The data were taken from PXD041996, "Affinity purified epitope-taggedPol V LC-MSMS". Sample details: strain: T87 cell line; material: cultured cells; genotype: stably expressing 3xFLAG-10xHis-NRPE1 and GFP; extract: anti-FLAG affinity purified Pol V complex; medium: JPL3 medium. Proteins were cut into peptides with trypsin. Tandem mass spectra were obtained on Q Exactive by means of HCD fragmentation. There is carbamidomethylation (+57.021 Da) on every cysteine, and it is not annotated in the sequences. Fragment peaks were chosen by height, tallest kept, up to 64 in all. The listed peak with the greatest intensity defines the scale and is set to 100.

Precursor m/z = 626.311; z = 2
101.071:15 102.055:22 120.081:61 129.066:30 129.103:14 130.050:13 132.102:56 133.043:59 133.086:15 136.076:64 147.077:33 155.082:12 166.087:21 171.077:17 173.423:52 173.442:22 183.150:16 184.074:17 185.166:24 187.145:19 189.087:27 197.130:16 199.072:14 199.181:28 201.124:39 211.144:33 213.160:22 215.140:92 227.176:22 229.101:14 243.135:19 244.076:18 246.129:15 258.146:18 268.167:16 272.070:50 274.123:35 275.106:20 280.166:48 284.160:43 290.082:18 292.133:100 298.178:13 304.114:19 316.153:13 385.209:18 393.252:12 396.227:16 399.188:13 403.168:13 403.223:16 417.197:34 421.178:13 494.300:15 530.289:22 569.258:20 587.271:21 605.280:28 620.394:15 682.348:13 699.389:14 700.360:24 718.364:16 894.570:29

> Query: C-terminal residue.
L/I, that is, leucine or isoleucine.

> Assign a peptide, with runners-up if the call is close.
STLTSDIIECL
Match probability: 99%

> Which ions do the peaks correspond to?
{"102.055": "E immonium", "132.102": "y1", "133.043": "C(cam) immonium", "171.077": "b2-H2O", "189.087": "b2", "274.123": "y2-H2O", "284.160": "b3-H2O", "292.133": "y2", "304.114": "TSD internal", "316.153": "SDI internal", "385.209": "b4-H2O", "403.168": "y3-H2O", "403.223": "b4", "417.197": "LTSD internal", "421.178": "y3", "587.271": "b6-H2O", "605.280": "b6", "700.360": "b7-H2O", "718.364": "b7"}